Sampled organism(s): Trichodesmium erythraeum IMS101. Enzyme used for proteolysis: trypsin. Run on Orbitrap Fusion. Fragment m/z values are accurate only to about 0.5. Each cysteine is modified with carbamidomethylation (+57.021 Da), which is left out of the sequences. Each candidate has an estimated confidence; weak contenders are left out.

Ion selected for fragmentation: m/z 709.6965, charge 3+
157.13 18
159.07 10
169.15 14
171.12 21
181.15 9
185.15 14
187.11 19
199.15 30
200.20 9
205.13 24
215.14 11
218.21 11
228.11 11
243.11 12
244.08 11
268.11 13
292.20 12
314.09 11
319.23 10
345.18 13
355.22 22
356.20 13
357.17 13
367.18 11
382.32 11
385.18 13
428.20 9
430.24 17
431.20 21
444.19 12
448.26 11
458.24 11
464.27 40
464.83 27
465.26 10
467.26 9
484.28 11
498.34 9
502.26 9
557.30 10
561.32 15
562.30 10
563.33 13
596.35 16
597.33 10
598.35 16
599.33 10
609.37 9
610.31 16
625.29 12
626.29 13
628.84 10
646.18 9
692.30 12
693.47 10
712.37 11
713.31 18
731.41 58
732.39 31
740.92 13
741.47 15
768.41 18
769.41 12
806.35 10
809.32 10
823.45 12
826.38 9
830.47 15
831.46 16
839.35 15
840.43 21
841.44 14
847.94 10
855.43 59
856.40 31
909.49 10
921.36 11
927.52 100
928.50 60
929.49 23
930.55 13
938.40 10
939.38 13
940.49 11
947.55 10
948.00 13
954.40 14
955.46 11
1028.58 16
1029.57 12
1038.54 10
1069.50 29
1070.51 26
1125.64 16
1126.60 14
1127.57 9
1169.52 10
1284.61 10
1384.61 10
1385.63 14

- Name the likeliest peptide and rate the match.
  #1 VGIGMVSVTDVDVSGDLQHAK, probability 99%

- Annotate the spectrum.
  [(855.43, "y8"), (856.40, "y8 13C"), (1069.50, "y10"), (355.22, "y3"), (768.41, "y7"), (157.13, "b2"), (430.24, "a5"), (596.35, "y5"), (954.40, "y9"), (626.29, "b7-H2O"), (218.21, "y2"), (458.24, "b5"), (1384.61, "y13"), (557.30, "b6")]

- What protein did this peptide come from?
  Ribosome-binding factor A (rbfA, Q110L1), residues 31 to 51.

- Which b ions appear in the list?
  b2, b5 and b6.